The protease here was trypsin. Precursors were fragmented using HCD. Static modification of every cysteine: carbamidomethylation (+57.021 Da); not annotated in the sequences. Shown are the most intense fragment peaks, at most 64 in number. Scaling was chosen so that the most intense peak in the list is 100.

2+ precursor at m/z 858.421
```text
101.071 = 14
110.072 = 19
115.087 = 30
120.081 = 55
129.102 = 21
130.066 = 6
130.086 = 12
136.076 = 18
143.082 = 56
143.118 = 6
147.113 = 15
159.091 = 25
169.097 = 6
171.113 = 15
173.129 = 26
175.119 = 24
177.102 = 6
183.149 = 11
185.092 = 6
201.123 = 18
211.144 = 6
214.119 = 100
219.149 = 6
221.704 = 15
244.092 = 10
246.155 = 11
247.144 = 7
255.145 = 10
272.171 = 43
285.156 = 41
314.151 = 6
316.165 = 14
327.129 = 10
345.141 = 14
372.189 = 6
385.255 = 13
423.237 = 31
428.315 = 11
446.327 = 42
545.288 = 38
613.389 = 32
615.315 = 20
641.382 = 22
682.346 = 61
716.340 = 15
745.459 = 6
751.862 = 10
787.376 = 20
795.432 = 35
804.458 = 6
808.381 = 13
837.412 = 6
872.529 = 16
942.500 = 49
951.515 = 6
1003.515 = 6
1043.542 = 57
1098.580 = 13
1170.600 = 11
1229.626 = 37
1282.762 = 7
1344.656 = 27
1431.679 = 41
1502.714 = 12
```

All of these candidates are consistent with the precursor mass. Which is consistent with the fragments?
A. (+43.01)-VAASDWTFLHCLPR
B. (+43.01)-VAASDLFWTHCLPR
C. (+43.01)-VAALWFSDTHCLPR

Option: A; peptide: (+43.01)-VAASDWTFLHCLPR.

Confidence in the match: 99%
Labelled peaks:
imm H 110.07
a(1) 115.09
imm F 120.08
b(1) 143.08
imm W 159.09
y(1) 175.12
int. LP-CO 183.15
int. LP 211.14
b(2) 214.12
y(2)-NH3 255.15
y(2) 272.17
b(3) 285.16
int. AASD 345.14
b(4) 372.19
y(3) 385.26
y(4) 545.29
y(9)++ 615.32
y(5) 682.35
y(11)++ 716.34
y(12)++ 751.86
y(13)++ 787.38
y(6) 795.43
y(7) 942.50
y(8) 1043.54
y(9) 1229.63
y(10) 1344.66
y(11) 1431.68
y(12) 1502.71